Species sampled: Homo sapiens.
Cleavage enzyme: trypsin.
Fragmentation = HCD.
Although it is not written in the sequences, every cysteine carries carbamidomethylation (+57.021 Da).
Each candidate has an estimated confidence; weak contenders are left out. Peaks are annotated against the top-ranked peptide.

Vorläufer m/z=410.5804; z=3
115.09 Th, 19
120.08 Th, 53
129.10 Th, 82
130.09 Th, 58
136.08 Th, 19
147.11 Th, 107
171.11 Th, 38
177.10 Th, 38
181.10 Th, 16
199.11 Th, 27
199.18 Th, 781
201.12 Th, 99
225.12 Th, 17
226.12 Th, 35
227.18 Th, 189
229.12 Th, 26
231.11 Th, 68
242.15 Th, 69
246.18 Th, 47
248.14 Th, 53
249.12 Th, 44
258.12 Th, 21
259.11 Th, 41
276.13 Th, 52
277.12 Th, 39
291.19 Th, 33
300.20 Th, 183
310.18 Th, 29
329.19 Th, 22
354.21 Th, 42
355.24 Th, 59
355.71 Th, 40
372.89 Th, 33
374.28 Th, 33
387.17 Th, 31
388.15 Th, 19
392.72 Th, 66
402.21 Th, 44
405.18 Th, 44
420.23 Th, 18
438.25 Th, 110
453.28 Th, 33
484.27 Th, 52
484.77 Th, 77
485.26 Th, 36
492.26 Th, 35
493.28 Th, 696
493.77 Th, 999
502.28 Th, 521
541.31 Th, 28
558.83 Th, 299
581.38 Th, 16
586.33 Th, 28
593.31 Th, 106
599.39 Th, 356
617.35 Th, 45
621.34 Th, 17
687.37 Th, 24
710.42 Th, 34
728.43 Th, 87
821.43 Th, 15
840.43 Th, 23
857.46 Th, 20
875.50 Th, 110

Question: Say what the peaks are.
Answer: y1 (147.11), y2 (246.18), y3 (374.28), y5 (599.39), y5++ (300.20), y6 (728.43), y7 (875.50), y7++ (438.25), y8++ (502.28), y9++ (558.83), y9+++ (372.89), b2 (227.18), b3 (355.24), y1-H2O (129.10), y1-NH3 (130.09), y6-H2O (710.42), y6-H2O++ (355.71), y8-H2O++ (493.28), y8-NH3++ (493.77), b8-NH3++ (484.27), a2 (199.18), internal-PQ (226.12), internal-IQ (242.15), internal-QF-CO (248.14), internal-FE-CO (249.12), internal-FE-H2O (259.11), internal-QF (276.13), internal-FE (277.12), internal-PQK (354.21), internal-QFE-H2O (387.17), internal-QFE (405.18), internal-PQKV (453.28), imm(F) (120.08)

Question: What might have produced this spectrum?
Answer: LIQFEPQKVK, 0.99